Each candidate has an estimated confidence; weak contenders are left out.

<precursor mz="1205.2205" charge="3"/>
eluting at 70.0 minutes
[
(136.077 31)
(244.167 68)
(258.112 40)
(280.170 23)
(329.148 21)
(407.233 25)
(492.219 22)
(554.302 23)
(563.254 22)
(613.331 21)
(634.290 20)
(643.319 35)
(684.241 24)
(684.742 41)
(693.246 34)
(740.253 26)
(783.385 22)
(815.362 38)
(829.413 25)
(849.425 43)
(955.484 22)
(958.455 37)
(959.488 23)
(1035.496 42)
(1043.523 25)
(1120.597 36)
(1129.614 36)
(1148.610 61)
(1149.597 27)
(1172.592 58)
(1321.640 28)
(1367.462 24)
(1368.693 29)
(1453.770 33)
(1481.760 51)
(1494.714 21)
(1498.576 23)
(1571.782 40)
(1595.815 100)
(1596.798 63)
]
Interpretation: [Formyl]-HDSEQDNSDNNTIFVQGLGENVTIESVADYFK
Probability correct: 0.15
Competing matches: HDS[Formyl]EQDNSDNNTIFVQGLGENVTIESVADYFK (0.15)
Same sequence; the site is what is uncertain.
Explained peaks, assuming the first: 136.08 imm. Y; 643.32 y5; 684.24 b12-H2O++; 684.74 b12-NH3++; 693.25 b12++; 740.25 b6; 829.41 y7; 958.46 y8; 1172.59 y10; 1498.58 b13; 1571.78 y14

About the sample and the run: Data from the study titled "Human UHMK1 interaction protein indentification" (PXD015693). The biological source of the sample is Homo sapiens. The sample: strain: HEK293T; material: cells; extract: anti-Flag M2 immunoprecipitate, SDS-PAGE gel; method: LCQ Classic ion trap MS/MS. The protease here was trypsin. Peptides were fragmented with HCD.